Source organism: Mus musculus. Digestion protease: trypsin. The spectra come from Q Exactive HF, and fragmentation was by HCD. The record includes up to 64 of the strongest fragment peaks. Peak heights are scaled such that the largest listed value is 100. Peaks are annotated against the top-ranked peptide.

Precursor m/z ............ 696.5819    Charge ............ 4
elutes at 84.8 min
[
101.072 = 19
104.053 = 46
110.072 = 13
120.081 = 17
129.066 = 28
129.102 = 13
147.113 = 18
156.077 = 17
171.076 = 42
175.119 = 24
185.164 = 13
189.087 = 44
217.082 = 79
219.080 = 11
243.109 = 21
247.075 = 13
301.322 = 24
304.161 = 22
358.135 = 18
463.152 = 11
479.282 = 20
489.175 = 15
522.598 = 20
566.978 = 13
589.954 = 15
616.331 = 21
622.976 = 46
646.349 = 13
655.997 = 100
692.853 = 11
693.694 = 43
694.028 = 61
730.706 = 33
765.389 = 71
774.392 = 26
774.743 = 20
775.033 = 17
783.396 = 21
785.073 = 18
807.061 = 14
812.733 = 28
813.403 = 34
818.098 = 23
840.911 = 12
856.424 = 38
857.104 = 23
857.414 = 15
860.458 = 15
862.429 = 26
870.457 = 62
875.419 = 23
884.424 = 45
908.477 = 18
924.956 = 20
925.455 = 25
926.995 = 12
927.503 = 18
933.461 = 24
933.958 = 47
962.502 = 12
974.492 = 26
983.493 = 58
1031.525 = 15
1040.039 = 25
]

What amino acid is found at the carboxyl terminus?
Arginine (R)

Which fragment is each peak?
175.12 = y1 +R | 304.16 = y2 +E | 479.28 = y7(2+) | 783.40 = y12(2+) | 522.60 = y12(3+) | 840.91 = y13(2+) +D | 884.42 = y14(2+) +S | 589.95 = y14(3+) | 933.96 = y15(2+) +V | 622.98 = y15(3+) | 983.49 = y16(2+) +V | 656.00 = y16(3+) | 1040.04 = y17(2+) +I | 693.69 = y17(3+) | 774.39 = y19(3+) +NQ | 812.73 = y20(3+) +D | 856.42 = y21(3+) +M | 217.08 = b2 +TD | 463.15 = b4 +MD | 692.85 = y11-18(2+) | 875.42 = y14-18(2+) | 924.96 = y15-18(2+) | 925.46 = y15-17(2+) | 974.49 = y16-18(2+) | 1031.53 = y17-17(2+) | 189.09 = a2 | 219.08 = internal DM-28 | 243.11 = internal NQ | 247.08 = internal DM | 358.14 = internal DNQ | 489.18 = internal MDNQ | 101.07 = immonium Q | 104.05 = immonium M | 694.03 = y17(3+) iso1

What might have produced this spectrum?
{"TDMDNQIVVSDYAQMDRVLREER": "almost certain"}

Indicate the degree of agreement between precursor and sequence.
Using the theoretical m/z of 696.5826, one obtains an error of -1.1 ppm.